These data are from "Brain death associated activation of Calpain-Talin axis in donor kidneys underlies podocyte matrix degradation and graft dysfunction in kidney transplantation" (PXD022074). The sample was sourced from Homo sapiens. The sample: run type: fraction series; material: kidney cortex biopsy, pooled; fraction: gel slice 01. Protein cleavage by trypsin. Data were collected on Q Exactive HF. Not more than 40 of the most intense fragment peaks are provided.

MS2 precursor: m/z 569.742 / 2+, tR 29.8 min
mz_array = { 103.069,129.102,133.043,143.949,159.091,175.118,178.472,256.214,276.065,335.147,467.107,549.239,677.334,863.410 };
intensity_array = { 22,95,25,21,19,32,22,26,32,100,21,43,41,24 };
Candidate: C(+57.02)DWKVDC(+57.02)R
Assignment confidence: very high, 99%
PTMs: carbamidomethylation on C1 and carbamidomethylation on C7
Explained intensity: 61%
From protein: Low-density lipoprotein receptor-related protein 2 (LRP2, P98164)
Location: 164-171
Residues the ladder does not order: C1-D2, V5-D6
Interpreted peaks: a1+ (133.043), W immonium (159.091), y1+ (175.118), b2+ (276.065), y2+ (335.147), y4+ (549.239), y5+ (677.334), y6+ (863.410)